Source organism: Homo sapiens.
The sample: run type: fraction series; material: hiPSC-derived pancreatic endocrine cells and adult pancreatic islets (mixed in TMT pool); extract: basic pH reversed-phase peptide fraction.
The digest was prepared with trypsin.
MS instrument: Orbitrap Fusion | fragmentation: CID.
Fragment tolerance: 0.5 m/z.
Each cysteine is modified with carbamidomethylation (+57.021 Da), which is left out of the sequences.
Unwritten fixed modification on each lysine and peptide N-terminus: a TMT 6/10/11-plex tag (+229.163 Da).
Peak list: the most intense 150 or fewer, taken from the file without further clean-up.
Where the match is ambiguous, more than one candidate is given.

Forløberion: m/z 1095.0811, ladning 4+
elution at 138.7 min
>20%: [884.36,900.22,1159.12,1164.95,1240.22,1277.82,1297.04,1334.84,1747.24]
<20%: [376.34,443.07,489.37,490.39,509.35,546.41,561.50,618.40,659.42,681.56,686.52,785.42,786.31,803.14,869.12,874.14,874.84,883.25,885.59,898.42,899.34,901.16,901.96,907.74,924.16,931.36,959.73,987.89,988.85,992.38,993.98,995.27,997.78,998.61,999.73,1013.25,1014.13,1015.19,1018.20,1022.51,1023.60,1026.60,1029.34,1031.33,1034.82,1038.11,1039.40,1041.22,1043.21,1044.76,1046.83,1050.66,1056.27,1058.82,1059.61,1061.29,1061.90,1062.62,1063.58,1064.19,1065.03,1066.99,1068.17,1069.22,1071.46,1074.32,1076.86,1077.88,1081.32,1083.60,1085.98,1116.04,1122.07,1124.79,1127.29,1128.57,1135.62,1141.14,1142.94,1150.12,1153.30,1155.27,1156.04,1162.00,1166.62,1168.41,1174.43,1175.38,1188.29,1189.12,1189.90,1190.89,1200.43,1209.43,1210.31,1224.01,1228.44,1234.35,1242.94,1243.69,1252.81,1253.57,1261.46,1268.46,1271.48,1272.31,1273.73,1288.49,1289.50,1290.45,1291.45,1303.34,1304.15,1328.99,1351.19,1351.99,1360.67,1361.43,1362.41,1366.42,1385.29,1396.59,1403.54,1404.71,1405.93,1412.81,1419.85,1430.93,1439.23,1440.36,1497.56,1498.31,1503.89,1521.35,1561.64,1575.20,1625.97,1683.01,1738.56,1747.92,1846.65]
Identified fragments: y1 +K 376.34, y2 +L 489.37, y3 +G 546.41, y4 +L 659.42, y6 +PQ 884.36, b8^2 681.56, b11 +WAE 1747.92, b13^2 +VQ 987.89, b21^2 1396.59, b24^2 +SDQ 1561.64, b25^2 +Q 1625.97, b27^2 +NE 1747.24, b29^3 +PQ 1240.22, b30^3 +L 1277.82, b31^3 +G 1297.04, b32^3 +L 1334.84
Ranked matches:
- RKPPVPLDWAEVQSQ[Deamidated]GEETNASDQQNEPQLGLK: 45%
- RKPPVPLDWAEVQ[Deamidated]SQGEETNASDQQNEPQLGLK: 35%
- RKPPVPLDWAEVQSQGEETNASDQQN[Deamidated]EPQLGLK: 5%
The site of the modification is ambiguous.
From protein: SUMO-activating enzyme subunit 2 (UBA2, Q9UBT2)
Location: 276-308
Species: Homo sapiens
Precursor neutral mass: 4376.295 Da